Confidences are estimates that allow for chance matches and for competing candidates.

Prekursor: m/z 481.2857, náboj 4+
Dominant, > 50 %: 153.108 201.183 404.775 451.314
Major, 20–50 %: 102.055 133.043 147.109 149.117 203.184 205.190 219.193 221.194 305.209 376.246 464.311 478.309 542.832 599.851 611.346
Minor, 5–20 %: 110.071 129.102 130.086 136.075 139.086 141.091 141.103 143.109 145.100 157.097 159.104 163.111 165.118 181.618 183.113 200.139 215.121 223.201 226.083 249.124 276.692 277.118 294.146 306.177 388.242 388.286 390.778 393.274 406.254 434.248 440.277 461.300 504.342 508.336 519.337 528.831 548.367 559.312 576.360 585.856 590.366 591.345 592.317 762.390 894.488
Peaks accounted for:
y1: 451.314
y2: 611.346
y2^2: 306.177
b1: 376.246
b2^2: 404.775
b3^2: 478.309
b4^2: 542.832
b5^2: 599.851
b5-17^2: 591.345
immonium E: 102.055
immonium C(cam): 133.043
whole tag: 305.209
Leading candidate: [iTRAQ8plex]-AK[iTRAQ8plex]FENLC[Carbamidomethyl]K[iTRAQ8plex]
Reliability: near certain, 99%
Mods: an iTRAQ 8-plex tag on the N-terminus, an iTRAQ 8-plex tag on K2, carbamidomethylation on C7 and an iTRAQ 8-plex tag on K8; Precursor mass error: -4.5 ppm; Matched intensity: 38%; Cleavages seen: 7 of 7; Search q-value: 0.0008; Precursor neutral mass: 1921.114 Da; Order taken from the database: none

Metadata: The sample originates from Capra hircus. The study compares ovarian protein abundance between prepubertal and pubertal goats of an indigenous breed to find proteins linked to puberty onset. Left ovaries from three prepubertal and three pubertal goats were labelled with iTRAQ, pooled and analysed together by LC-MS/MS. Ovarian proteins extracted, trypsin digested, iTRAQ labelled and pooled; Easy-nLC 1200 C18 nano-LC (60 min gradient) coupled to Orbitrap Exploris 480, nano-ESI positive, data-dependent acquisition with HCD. Digestion was done with trypsin.